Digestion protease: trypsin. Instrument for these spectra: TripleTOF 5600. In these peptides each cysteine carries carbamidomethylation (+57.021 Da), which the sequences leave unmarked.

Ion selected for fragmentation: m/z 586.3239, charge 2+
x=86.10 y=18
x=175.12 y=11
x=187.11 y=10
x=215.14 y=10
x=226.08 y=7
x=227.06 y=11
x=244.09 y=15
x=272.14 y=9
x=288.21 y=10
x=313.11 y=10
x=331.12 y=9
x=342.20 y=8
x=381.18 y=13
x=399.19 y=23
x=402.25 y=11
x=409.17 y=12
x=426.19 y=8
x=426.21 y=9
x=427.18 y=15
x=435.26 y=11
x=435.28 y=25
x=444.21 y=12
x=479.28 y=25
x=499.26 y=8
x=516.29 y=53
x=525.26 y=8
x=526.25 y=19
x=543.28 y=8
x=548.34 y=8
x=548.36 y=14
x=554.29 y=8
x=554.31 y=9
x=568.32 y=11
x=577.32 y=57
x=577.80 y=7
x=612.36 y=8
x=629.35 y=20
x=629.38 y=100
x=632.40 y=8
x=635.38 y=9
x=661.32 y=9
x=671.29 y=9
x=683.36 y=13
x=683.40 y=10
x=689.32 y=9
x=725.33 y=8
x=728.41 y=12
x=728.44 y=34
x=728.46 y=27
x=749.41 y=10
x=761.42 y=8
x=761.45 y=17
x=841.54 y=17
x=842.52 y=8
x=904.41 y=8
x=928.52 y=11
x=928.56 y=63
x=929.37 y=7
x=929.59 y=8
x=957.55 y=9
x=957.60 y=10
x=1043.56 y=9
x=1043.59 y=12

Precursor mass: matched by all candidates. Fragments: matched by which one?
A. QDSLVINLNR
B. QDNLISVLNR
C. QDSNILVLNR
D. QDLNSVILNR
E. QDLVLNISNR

Candidate A.

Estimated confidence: 99%
Matched peaks: {"629.38": "y(5)", "928.56": "y(8)", "577.32": "prec-H2O++", "516.29": "y(4)", "728.44": "y(6)", "526.25": "b(5)-NH3", "86.10": "immonium L/I", "841.54": "y(7)", "244.09": "b(2)", "427.18": "b(4)-NH3", "444.21": "b(4)", "1043.59": "y(9)", "402.25": "y(3)", "175.12": "y(1)", "227.06": "b(2)-NH3", "313.11": "b(3)-H2O", "272.14": "y(2)-NH3", "426.21": "b(4)-H2O", "331.12": "b(3)", "543.28": "b(5)", "499.26": "y(4)-NH3", "525.26": "b(5)-H2O", "226.08": "b(2)-H2O", "577.80": "prec-NH3++"}